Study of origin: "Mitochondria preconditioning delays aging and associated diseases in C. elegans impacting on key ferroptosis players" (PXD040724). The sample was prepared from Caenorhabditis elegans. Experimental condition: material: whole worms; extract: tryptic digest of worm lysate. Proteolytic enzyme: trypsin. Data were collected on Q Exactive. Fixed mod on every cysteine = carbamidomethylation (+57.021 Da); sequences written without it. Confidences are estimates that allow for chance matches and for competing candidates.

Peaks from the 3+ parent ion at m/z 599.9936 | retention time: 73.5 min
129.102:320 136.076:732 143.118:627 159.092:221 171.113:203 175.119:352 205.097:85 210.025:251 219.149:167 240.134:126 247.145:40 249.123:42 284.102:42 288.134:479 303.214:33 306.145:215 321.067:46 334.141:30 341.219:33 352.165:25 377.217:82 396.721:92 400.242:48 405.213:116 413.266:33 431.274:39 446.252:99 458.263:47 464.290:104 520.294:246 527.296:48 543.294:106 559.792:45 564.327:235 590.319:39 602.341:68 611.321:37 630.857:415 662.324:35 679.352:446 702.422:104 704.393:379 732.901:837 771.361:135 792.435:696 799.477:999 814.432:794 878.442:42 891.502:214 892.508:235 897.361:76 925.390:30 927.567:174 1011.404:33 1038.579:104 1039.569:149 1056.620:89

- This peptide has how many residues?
  The peptide is 16 residues long.

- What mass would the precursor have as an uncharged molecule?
  That works out to 1796.959 Da: (m/z − 1.00728) × 3.

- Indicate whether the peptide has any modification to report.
  No, nothing to report.

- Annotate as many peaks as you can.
  y1+ +R at 175.119, y2+ +K at 303.214, y3+ +Q at 431.274, y6+ +SAI at 702.422, y7+ +P at 799.477, y7++ at 400.242, y8+ +K at 927.567, y8++ at 464.290, y9+ +E at 1056.620, y10++ +F at 602.341, y11++ +G at 630.857, y12++ +F at 704.393, y13++ +G at 732.901, y14++ +Y at 814.432, y14+++ at 543.294, b2+ +GI at 171.113, y9-NH3++ at 520.294, a2+ at 143.118, int. GF at 205.097, int. GFE at 334.141, int. FGF at 352.165, immonium Y at 136.076

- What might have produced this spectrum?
  GIYGFGFEKPSAIQKR (confident, 99%)
Another precursor seems to contribute: GTFVLDNFKR (2+), giving b3+ at 306.145, b4+ at 405.213, y4+ at 564.327, y5+ at 679.352, y6+ at 792.435, y7+ at 891.502, y8+ at 1038.579